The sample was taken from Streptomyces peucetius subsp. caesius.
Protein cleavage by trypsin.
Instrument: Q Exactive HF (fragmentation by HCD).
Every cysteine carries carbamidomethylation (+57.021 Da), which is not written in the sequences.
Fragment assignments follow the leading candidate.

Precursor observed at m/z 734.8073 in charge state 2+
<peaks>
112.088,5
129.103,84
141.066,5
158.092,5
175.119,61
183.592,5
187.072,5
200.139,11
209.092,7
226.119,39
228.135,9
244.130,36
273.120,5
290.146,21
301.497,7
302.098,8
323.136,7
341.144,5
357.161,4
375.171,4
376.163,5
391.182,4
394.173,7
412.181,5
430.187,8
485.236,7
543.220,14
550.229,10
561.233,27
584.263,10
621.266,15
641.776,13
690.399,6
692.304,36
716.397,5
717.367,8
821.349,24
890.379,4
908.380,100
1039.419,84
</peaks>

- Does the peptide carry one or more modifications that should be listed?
  Negative.

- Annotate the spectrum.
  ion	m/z
y8	908.380
y9	1039.419
y1	175.119
internal DK	244.130
y6	692.304
b5	561.233
y7	821.349
y2	290.146
y5	621.266
b5-H2O	543.220
y11^2	641.776
y4	550.229
y10^2	584.263
b3	302.098
b4-H2O	412.181
Imm-R-NH3	112.088
y2-NH3	273.120
b2	187.072
y1-NH3	158.092
internal DKM	375.171

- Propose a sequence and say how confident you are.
    ADDKMSEAAMEDR (confidence 0.99)